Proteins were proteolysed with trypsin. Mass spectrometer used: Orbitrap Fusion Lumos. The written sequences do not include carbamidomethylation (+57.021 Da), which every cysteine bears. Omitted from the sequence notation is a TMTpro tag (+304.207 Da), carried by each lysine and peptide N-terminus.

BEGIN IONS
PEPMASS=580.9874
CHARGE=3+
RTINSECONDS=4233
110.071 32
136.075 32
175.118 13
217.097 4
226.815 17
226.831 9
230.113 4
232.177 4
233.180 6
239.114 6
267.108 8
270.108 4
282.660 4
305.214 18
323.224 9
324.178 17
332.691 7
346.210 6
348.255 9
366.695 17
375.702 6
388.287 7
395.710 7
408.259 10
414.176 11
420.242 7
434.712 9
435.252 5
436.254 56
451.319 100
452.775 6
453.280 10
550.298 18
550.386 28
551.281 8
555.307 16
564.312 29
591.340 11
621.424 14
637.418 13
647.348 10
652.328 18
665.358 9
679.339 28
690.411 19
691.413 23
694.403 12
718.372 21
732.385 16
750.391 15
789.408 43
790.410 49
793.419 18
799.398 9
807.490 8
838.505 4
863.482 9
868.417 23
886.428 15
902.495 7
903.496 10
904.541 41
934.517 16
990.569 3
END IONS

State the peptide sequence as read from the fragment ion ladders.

The 3+ precursor at m/z 580.9874 corresponds to a neutral mass of 1739.940 Da.

y ladder, read from the C-terminal end, beginning with water plus a proton (19.018):
y1 451.319: +432.301 = K(+304.21)
y2 550.386: +99.067 = V
y3 621.424: +71.038 = A
Gap between the last y ion and the whole peptide (MH+): 1119.52 = an unresolved gap

b ions, from the N-terminus, starting at a proton (1.007):
b1 420.242: +419.235 = D with the terminal +304.21
b2 551.281: +131.039 = M
b3 652.328: +101.047 = T
b4 799.398: +147.070 = F
b5 886.428: +87.030 = S

Joining the ladders at b 886.428 and y 621.424: 234.10 = a gap that could be A + Y, or F + S, or H + P

Reading, N- to C-terminus: DMTFS<gap 234.10>AVK (unresolved stretches are given as masses).

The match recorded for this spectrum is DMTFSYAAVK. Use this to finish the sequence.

Gap 234.10 -> YA (234.100)
Its calculated mass is 1739.941 Da, and the precursor gives 1739.940.

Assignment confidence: very strong
Fragment matches: 451.319 y1 | 136.075 imm(Y) | 550.386 y2 | 868.417 b5-H2O | 652.328 b3 | 305.214 intact tag | 886.428 b5 | 621.424 y3 | 799.398 b4 | 551.281 b2 | 420.242 b1 | 838.505 y5-NH3
Probably co-isolated: MQTQVLFEHPLNEK (4+, m/z 581.32): 564.312 b2 | 665.358 b3 | 694.403 y3 | 793.419 b4 | 807.490 y4 | 904.541 y5